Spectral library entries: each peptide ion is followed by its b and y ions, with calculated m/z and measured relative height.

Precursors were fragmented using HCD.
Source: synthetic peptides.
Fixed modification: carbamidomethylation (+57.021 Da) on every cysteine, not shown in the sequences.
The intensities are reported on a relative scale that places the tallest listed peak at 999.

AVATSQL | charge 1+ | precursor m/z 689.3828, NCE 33
mass=171.113, height=609 <b2>
mass=242.150, height=999 <b3>
mass=260.160, height=420 <y2>
mass=343.198, height=360 <b4>
mass=347.193, height=270 <y3>
mass=430.230, height=150 <b5>
mass=448.240, height=100 <y4>
mass=519.277, height=70 <y5>
mass=558.288, height=30 <b6>

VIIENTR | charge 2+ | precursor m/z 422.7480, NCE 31
mass=175.119, height=50 <y1>
mass=213.160, height=140 <b2>
mass=276.167, height=20 <y2>
mass=316.672, height=10 <y5^2+>
mass=390.210, height=120 <y3>
mass=519.252, height=270 <y4>
mass=632.336, height=999 <y5>
mass=745.420, height=110 <y6>

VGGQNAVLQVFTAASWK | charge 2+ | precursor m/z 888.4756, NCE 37
mass=147.113, height=659 <y1>
mass=157.097, height=460 <b2>
mass=214.119, height=140 <b3>
mass=333.192, height=869 <y2>
mass=342.177, height=350 <b4>
mass=420.224, height=999 <y3>
mass=491.261, height=899 <y4>
mass=527.257, height=549 <b6>
mass=562.298, height=749 <y5>
mass=626.326, height=140 <b7>
mass=663.346, height=589 <y6>
mass=739.410, height=100 <b8>
mass=810.414, height=789 <y7>
mass=909.483, height=669 <y8>
mass=1037.542, height=470 <y9>
mass=1150.625, height=959 <y10>
mass=1249.694, height=150 <y11>

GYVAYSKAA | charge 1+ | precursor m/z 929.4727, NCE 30
mass=221.092, height=240 <b2>
mass=289.187, height=320 <y3>
mass=320.160, height=999 <b3>
mass=376.219, height=360 <y4>
mass=391.198, height=789 <b4>
mass=539.282, height=210 <y5>
mass=554.261, height=220 <b5>
mass=610.320, height=170 <y6>
mass=641.293, height=150 <b6>
mass=709.388, height=50 <y7>
mass=769.388, height=50 <b7>
mass=840.425, height=460 <b8>

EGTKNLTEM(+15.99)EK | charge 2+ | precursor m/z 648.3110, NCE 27
mass=147.113, height=250 <y1>
mass=187.071, height=60 <b2>
mass=276.155, height=170 <y2>
mass=288.119, height=80 <b3>
mass=416.214, height=90 <b4>
mass=423.191, height=310 <y3>
mass=504.755, height=400 <y8^2+>
mass=510.737, height=30 <b9^2+>
mass=530.257, height=140 <b5>
mass=555.279, height=340 <y9^2+>
mass=583.790, height=999 <y10^2+>
mass=643.341, height=220 <b6>
mass=653.281, height=679 <y5>
mass=744.389, height=80 <b7>
mass=766.365, height=450 <y6>
mass=873.431, height=120 <b8>
mass=880.408, height=909 <y7>
mass=1008.503, height=100 <y8>
mass=1020.467, height=60 <b9>
mass=1109.551, height=20 <y9>
mass=1149.509, height=130 <b10>

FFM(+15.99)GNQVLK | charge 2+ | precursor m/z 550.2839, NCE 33
mass=147.113, height=320 <y1>
mass=260.197, height=250 <y2>
mass=295.144, height=240 <b2>
mass=359.265, height=110 <y3>
mass=403.215, height=80 <y7^2+>
mass=442.180, height=60 <b3>
mass=476.750, height=240 <y8^2+>
mass=487.324, height=60 <y4>
mass=601.367, height=70 <y5>
mass=613.244, height=30 <b5>
mass=658.388, height=989 <y6>
mass=741.302, height=60 <b6>
mass=805.424, height=999 <y7>
mass=840.371, height=20 <b7>
mass=952.492, height=190 <y8>

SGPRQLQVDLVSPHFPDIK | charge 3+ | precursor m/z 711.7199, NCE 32
mass=147.113, height=633 <y1>
mass=260.197, height=971 <y2>
mass=320.182, height=98 <b6^2+>
mass=378.706, height=84 <y6^2+>
mass=384.212, height=324 <b7^2+>
mass=427.232, height=113 <y7^2+>
mass=433.746, height=141 <b8^2+>
mass=472.277, height=352 <y4>
mass=491.259, height=760 <b9^2+>
mass=547.801, height=127 <b10^2+>
mass=619.345, height=310 <y5>
mass=639.357, height=239 <b6>
mass=756.404, height=267 <y6>
mass=757.907, height=253 <b14^2+>
mass=767.416, height=394 <b7>
mass=853.457, height=520 <y7>
mass=866.484, height=169 <b8>
mass=868.473, height=98 <y15^2+>
mass=937.481, height=366 <b17^2+>
mass=940.489, height=366 <y8>
mass=981.511, height=999 <b9>
mass=994.023, height=183 <b18^2+>
mass=1039.557, height=141 <y9>
mass=1094.595, height=366 <b10>
mass=1193.664, height=281 <b11>
mass=1267.668, height=141 <y11>
mass=1280.696, height=211 <b12>

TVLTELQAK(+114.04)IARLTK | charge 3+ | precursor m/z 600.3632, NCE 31
mass=147.113, height=20 <y1>
mass=201.123, height=210 <b2>
mass=248.160, height=20 <y2>
mass=314.207, height=20 <b3>
mass=517.346, height=20 <y4>
mass=571.854, height=20 <y9^2+>
mass=588.383, height=20 <y5>
mass=628.396, height=70 <y10^2+>
mass=692.917, height=110 <y11^2+>
mass=701.467, height=20 <y6>
mass=743.441, height=360 <y12^2+>
mass=799.983, height=999 <y13^2+>
mass=849.517, height=20 <y14^2+>
mass=943.605, height=20 <y7>
mass=1014.642, height=30 <y8>
mass=1142.700, height=10 <y9>

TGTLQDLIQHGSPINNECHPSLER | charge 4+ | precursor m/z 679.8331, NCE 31
mass=159.076, height=380 <b2>
mass=175.119, height=190 <y1>
mass=260.124, height=450 <b3>
mass=301.169, height=50 <y5^2+>
mass=304.162, height=30 <y2>
mass=369.698, height=110 <y6^2+>
mass=373.208, height=50 <b4>
mass=417.246, height=30 <y3>
mass=449.714, height=130 <y7^2+>
mass=489.233, height=40 <y12^3+>
mass=501.267, height=20 <b5>
mass=504.278, height=70 <y4>
mass=514.235, height=30 <y8^2+>
mass=571.256, height=60 <y9^2+>
mass=582.937, height=170 <y15^3+>
mass=601.330, height=999 <y5>
mass=616.294, height=30 <b6>
mass=625.624, height=40 <y16^3+>
mass=628.278, height=170 <y10^2+>
mass=663.318, height=90 <y17^3+>
mass=684.820, height=30 <y11^2+>
mass=701.013, height=140 <y18^3+>
mass=729.378, height=20 <b7>
mass=733.346, height=440 <y12^2+>
mass=738.389, height=220 <y6>
mass=739.355, height=380 <y19^3+>
mass=776.862, height=110 <y13^2+>
mass=782.042, height=320 <y20^3+>
mass=805.373, height=270 <y14^2+>
mass=819.736, height=210 <y21^3+>
mass=848.071, height=30 <b23^3+>
mass=853.419, height=60 <y22^3+>
mass=872.426, height=50 <y23^3+>
mass=873.902, height=310 <y15^2+>
mass=898.420, height=180 <y7>
mass=937.932, height=60 <y16^2+>
mass=994.474, height=60 <y17^2+>
mass=1027.463, height=50 <y8>
mass=1051.016, height=20 <y18^2+>
mass=1108.529, height=50 <y19^2+>
mass=1141.505, height=60 <y9>
mass=1172.559, height=10 <y20^2+>
mass=1255.548, height=80 <y10>
mass=1465.685, height=40 <y12>
mass=1609.739, height=20 <y14>

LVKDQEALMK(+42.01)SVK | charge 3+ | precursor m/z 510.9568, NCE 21
mass=147.113, height=90 <y1>
mass=213.160, height=180 <b2>
mass=246.181, height=10 <y2>
mass=317.683, height=160 <y5^2+>
mass=333.213, height=90 <y3>
mass=357.195, height=260 <b6^2+>
mass=374.225, height=260 <y6^2+>
mass=392.714, height=490 <b7^2+>
mass=409.744, height=80 <y7^2+>
mass=449.256, height=190 <b8^2+>
mass=456.282, height=20 <b4>
mass=474.265, height=10 <y8^2+>
mass=503.319, height=330 <y4>
mass=514.776, height=30 <b9^2+>
mass=584.340, height=40 <b5>
mass=599.829, height=30 <b10^2+>
mass=634.359, height=929 <y5>
mass=643.345, height=30 <b11^2+>
mass=659.855, height=999 <y11^2+>
mass=692.879, height=30 <b12^2+>
mass=709.390, height=659 <y12^2+>
mass=713.383, height=200 <b6>
mass=747.443, height=719 <y6>
mass=784.420, height=400 <b7>
mass=818.480, height=210 <y7>
mass=897.504, height=150 <b8>

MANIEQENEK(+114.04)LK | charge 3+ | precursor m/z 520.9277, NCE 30
mass=147.113, height=849 <y1>
mass=203.085, height=529 <b2>
mass=260.197, height=480 <y2>
mass=317.128, height=859 <b3>
mass=430.212, height=400 <b4>
mass=502.335, height=589 <y3>
mass=559.254, height=310 <b5>
mass=566.286, height=290 <y8^2+>
mass=622.828, height=170 <y9^2+>
mass=631.377, height=490 <y4>
mass=679.849, height=609 <y10^2+>
mass=715.368, height=480 <y11^2+>
mass=745.420, height=999 <y5>
mass=874.463, height=719 <y6>
mass=1002.521, height=320 <y7>
mass=1131.564, height=340 <y8>